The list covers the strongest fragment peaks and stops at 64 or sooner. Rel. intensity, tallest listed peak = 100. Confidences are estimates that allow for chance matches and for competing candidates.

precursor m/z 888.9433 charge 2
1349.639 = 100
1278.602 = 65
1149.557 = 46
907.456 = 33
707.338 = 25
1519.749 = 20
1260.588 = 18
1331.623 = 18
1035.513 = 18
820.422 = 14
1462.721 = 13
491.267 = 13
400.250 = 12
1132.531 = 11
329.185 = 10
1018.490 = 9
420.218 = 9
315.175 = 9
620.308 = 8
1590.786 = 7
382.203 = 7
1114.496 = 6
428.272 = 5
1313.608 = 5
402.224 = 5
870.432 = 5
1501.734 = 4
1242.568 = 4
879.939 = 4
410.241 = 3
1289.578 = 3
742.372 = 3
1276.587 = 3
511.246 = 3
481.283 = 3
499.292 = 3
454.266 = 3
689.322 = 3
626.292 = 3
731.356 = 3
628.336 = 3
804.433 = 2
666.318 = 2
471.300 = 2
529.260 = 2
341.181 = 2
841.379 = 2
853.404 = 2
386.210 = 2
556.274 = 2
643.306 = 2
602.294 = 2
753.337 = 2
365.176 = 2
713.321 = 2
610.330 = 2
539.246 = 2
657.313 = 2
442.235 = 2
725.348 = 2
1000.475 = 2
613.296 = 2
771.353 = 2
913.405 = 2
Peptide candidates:
1. VSAGLAENQSLSEAWSK, 99%
PTMs: none | Precursor mass error: +1.7 ppm | Bonds covered: 12 of 16 | Protein's organism: Arabidopsis thaliana | Residues the ladder does not order: V1-S2, A14-K17
Labelled peaks: {"329.185": "int. QSL", "410.241": "b5-H2O", "481.283": "b6-H2O", "491.267": "y4", "499.292": "b6", "602.294": "y5-H2O", "610.330": "b7-H2O", "620.308": "y5", "628.336": "b7", "666.318": "y12-H2O²⁺", "689.322": "y6-H2O", "707.338": "y6", "725.348": "b8-NH3", "742.372": "b8", "820.422": "y7", "853.404": "b9-NH3", "870.432": "b9", "879.939": "precursor-H2O²⁺", "907.456": "y8", "1018.490": "y9-NH3", "1035.513": "y9", "1132.531": "y10-NH3", "1149.557": "y10", "1260.588": "y11-H2O", "1278.602": "y11", "1331.623": "y12-H2O", "1349.639": "y12", "1462.721": "y13", "1501.734": "y14-H2O", "1519.749": "y14", "1590.786": "y15"}

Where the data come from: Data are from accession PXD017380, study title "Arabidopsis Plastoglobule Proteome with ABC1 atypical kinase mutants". Sample origin: Arabidopsis thaliana. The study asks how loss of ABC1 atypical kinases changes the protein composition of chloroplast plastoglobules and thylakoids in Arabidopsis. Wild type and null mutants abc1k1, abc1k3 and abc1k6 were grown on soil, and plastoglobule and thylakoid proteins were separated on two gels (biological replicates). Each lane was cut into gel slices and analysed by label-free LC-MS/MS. Conditions of this sample: strain: Col-0; time: 2.5 weeks growth; medium: soil, 16 hour photoperiod. Protease: trypsin. Which instrument? Q Exactive.